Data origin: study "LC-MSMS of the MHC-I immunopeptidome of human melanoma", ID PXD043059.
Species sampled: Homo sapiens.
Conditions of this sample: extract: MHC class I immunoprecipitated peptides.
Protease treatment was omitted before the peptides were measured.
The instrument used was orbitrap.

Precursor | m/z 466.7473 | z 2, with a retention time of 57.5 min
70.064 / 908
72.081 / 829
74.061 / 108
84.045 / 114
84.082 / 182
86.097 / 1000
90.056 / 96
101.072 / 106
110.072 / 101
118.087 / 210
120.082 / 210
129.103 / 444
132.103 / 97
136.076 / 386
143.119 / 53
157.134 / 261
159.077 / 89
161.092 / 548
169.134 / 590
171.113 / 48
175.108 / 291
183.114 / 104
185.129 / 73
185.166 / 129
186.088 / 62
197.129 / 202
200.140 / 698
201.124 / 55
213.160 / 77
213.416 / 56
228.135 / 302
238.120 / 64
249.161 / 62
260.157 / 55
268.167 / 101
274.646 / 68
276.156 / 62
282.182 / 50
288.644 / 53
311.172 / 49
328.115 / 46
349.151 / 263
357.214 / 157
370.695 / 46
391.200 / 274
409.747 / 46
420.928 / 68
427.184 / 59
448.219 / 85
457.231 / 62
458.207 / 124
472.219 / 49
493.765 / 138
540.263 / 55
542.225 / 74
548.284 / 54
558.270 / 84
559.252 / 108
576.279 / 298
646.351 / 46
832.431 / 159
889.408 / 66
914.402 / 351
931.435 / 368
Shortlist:
* NLYGQPVAA (99%)
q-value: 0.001 | From protein: RRP12-like protein (RRP12, Q5JTH9) | Precursor neutral mass: 931.480 Da
Labelled peaks:
mz,ion
70.064,immonium P
72.081,immonium V
84.045,immonium Q-NH3
86.097,immonium L/I
90.056,y1
101.072,immonium Q
136.076,immonium Y
143.119,VA-CO internal
161.092,y2
169.134,PV-CO internal
171.113,VA internal
186.088,GQ internal
197.129,PV internal
200.140,a2
228.135,b2
268.167,PVA internal
349.151,YGQ internal
357.214,y4
391.200,b3
448.219,b4
548.284,a5
558.270,b5-H2O
559.252,b5-NH3
576.279,b5